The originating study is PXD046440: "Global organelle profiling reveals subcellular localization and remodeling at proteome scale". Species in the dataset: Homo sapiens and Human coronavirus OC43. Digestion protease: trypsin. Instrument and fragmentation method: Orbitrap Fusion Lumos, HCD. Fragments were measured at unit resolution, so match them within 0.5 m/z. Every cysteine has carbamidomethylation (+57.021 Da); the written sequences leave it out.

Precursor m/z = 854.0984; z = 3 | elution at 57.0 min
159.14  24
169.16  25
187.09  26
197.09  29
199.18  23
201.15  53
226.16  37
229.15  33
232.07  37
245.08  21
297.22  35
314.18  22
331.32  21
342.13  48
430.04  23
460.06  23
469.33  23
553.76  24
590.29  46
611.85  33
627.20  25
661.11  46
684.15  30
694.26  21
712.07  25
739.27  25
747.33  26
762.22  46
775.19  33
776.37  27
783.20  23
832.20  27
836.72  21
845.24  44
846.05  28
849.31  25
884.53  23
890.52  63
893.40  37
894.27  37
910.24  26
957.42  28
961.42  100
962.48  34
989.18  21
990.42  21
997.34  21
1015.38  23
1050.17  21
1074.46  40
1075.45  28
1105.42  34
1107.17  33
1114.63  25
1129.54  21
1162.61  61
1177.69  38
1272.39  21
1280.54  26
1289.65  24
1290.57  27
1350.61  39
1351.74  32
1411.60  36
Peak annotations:
| m/z | ion |
|---|---|
| 961.42 | y9 |
| 890.52 | y8 |
| 590.29 | y5 |
| 661.11 | y6 |
| 762.22 | y7 |
| 845.24 | y16++ |
| 1074.46 | y10 |
| 232.07 | y2 |
| 893.40 | y17++ |
| 962.48 | y9 iso1 |
| 775.19 | b7 |
| 1075.45 | y10 iso1 |
| 747.33 | a7 |
| 627.20 | b12-H2O++ |
| 1289.65 | y12 |
| 884.53 | y17-H2O++ |
| 430.04 | y4 |
| 331.32 | y6++ or y3 |
Best match: SDLPQAYPQTAVSQLAQTACVVGR
How sure: 99%
Modifications: only the fixed ones
Molecular formula: C109H178N32O37S
Calculated mass: 2559.2751 Da
Error: -0.7 ppm
Explained intensity: 35%
Cleavages seen: 11 of 23
Organism: Homo sapiens
Precursor neutral mass: 2559.273 Da